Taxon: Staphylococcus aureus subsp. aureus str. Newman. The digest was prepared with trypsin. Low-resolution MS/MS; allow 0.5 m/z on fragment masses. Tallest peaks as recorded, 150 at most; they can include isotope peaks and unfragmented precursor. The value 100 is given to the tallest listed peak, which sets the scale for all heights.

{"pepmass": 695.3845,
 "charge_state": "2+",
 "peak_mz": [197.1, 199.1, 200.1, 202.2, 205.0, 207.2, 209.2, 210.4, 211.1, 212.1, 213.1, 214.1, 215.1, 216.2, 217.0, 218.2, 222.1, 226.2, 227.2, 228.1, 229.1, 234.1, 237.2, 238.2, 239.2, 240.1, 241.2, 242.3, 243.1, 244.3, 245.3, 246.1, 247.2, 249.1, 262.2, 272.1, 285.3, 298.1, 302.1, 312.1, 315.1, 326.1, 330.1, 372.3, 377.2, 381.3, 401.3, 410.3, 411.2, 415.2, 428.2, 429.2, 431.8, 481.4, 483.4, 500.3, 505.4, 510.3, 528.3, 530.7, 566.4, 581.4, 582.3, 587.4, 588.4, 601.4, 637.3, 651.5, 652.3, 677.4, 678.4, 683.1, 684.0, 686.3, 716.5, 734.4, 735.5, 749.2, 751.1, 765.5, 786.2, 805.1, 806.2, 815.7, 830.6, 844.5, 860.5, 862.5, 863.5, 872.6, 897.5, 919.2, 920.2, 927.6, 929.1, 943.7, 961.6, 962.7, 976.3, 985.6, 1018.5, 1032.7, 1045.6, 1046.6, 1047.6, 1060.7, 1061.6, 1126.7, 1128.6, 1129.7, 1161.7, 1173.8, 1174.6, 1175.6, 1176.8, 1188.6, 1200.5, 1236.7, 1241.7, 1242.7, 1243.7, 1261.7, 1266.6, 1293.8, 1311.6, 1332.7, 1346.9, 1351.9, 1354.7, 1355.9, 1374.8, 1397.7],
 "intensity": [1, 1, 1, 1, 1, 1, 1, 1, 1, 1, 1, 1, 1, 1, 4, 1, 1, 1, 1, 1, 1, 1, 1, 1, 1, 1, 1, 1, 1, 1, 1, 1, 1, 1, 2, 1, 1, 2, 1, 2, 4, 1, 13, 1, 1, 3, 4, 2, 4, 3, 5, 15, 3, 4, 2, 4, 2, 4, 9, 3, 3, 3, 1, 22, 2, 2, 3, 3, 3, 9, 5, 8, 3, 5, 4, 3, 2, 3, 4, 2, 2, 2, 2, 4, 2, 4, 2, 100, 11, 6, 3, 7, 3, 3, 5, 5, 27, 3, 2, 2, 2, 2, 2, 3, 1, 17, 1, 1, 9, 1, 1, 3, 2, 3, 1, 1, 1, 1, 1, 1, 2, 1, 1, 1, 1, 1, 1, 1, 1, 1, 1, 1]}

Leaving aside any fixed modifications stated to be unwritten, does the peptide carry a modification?
Negative.

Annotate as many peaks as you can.
217.0: b2+
330.1: b3+
401.3: a4+
411.2: b4-H2O+
429.2: b4+
431.8: y7++
481.4: y8++
500.3: a5+
505.4: y4+
510.3: b5-H2O+
528.3: b5+
587.4: y10++
652.3: y5+
765.5: y6+
844.5: y7-H2O+
862.5: y7+
863.5: y7+ isotope
961.6: y8+
962.7: y8+ isotope
1060.7: y9+
1061.6: y9+ isotope
1128.6: b10+
1129.7: b10+ isotope
1173.8: y10+
1243.7: b11+

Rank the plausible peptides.
SEIVVPIFKDDK (99%)

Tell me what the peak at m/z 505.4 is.
m/z 505.4 is identified as y4+, representing the last 4 residues (KDDK), charge 1+.

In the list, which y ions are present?
y4, y5, y6, y7, y8, y9 and y10.

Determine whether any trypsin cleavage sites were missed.
1, on the C-terminal side of K9.